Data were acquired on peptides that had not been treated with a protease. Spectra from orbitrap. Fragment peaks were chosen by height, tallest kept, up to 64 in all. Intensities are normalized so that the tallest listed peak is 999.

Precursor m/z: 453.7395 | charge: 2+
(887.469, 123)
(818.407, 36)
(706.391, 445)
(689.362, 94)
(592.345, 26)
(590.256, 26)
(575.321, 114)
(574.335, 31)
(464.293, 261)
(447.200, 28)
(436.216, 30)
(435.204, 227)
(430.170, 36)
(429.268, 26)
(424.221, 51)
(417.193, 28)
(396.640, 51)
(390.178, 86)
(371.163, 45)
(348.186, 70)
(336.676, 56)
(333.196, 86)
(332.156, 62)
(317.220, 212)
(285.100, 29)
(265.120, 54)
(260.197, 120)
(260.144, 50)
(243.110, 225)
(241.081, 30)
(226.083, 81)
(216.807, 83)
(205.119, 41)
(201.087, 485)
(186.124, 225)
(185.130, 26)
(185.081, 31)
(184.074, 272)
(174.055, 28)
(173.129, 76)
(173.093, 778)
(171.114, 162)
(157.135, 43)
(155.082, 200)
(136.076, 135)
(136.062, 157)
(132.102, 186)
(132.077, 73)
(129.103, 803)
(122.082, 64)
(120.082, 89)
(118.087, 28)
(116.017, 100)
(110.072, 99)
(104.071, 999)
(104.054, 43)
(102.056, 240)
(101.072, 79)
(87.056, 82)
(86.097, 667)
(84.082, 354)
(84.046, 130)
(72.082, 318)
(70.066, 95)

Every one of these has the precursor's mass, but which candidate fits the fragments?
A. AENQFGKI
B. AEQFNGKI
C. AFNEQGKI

A, sequence AENQFGKI. Matched b and y ion counts: 8 for A, 6 for B and 4 for C.

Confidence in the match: 0.99
Peak labels: 132.10 (y1), 260.20 (y2), 317.22 (y3), 464.29 (y4), 592.35 (y5), 706.39 (y6), 201.09 (b2), 590.26 (b5), 575.32 (y5-NH3), 689.36 (y6-NH3), 818.41 (y7-NH3), 173.09 (a2), 333.20 (internal FGK), 390.18 (internal NQF), 447.20 (internal NQFG), 84.05 (immonium E-H2O), 84.08 (immonium K-NH3), 86.10 (immonium L/I), 87.06 (immonium N), 101.07 (immonium Q), 102.06 (immonium E), 120.08 (immonium F)